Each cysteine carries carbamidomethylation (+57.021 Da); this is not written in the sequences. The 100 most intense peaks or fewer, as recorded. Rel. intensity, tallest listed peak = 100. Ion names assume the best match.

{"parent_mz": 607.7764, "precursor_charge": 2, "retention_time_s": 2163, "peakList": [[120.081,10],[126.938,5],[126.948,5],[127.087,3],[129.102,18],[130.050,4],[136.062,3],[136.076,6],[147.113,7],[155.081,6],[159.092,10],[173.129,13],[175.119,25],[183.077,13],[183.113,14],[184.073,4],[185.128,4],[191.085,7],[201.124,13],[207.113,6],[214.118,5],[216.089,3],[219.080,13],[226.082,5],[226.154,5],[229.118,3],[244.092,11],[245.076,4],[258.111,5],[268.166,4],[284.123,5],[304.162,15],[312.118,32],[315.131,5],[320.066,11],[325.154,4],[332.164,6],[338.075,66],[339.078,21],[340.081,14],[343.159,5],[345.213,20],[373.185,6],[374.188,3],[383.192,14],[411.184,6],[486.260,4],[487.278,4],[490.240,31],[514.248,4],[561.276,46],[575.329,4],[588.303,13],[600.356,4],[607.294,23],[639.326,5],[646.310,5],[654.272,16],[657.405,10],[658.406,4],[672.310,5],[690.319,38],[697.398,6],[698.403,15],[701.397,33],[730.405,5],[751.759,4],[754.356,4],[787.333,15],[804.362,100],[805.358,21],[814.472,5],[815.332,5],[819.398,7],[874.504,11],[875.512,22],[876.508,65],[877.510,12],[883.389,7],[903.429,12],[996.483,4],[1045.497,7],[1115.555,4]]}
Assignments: 155.081 a2+, 159.092 imm. W, 175.119 y1+, 183.077 b2+, 284.123 a3+, 304.162 y2+, 312.118 b3+, 315.131 int. NEA, 343.159 int. EVN, 383.192 a4+, 411.184 b4+, 490.240 y3+, 561.276 y4+, 654.272 b6+, 672.310 y5-H2O+, 690.319 y5+, 787.333 y6-NH3+, 804.362 y6+, 903.429 y7+
Candidate: (-17.03)-QAEVNEAWER
Confidence in the match: 0.99
PTMs: cyclisation to pyroglutamate on the N-terminus
Formula: C52H75N15O19
Theoretical neutral mass: 1213.5364 Da
Mass error: +1.5 ppm
Bond coverage: 8 of 9
From protein: Spectrin alpha chain, non-erythrocytic 1 (Sptan1, A0A2B4S4N9)
Precursor neutral mass: 1213.538 Da

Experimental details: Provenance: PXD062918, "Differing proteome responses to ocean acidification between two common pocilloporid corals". The biological material was derived from Stylophora pistillata. The sample: material: whole body tissue; treatment: seawater pCO2 ~940 ppm; time: 62 days; medium: seawater at 28 C; method: Q Exactive HF, label-free. Proteins were digested with trypsin. Fragment ions were generated by HCD.